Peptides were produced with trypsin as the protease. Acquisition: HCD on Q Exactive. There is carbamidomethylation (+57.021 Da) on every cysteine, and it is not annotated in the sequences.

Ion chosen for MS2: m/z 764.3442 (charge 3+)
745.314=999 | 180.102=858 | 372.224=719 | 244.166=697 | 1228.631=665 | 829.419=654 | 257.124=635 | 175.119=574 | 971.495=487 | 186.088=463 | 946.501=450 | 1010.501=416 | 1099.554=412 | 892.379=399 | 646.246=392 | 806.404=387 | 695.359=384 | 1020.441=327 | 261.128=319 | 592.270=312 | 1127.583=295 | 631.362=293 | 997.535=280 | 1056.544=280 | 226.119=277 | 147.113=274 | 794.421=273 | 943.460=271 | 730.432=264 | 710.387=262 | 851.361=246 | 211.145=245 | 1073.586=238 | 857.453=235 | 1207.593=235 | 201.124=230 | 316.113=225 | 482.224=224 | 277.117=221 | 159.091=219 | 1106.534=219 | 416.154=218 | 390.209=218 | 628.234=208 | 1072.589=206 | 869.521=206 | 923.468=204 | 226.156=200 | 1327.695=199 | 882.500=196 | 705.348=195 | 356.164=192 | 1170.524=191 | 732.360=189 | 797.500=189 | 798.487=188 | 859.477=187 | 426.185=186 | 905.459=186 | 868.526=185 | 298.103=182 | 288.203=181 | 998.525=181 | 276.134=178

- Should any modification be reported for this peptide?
  Yes, record oxidation on M14 and oxidation on M15.

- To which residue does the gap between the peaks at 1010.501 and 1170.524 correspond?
  The interval measures 160.023 and matches cysteine (C) with carbamidomethylation, residue mass 160.031.

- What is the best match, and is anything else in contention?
  #1 DYHTEVFQTCSEVM[Oxidation]M[Oxidation]LIR (very high, 99%)

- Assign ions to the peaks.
  y1 at 175.119; y2 at 288.203; y5 at 695.359; y6 at 794.421; y7 at 923.468; y8 at 1010.501; y9 at 1170.524; b3 at 416.154; b5 at 646.246; b6 at 745.314; b7 at 892.379; b8 at 1020.441; y5-CH4SO at 631.362; y6-CH4SO at 730.432; y7-H2O at 905.459; y8-CH4SO at 946.501; y9-CH4SO at 1106.534; b5-H2O at 628.234
Probable second peptide in the scan: LM[Oxidation]NESLM[Oxidation]LVTALNPHIGYDK [z=3] - y1 at 147.113; b2 at 261.128; y4 at 482.224; y7 at 829.419; b7 at 851.361; y8 at 943.460; y9 at 1056.544; y10 at 1127.583; y11 at 1228.631; y12 at 1327.695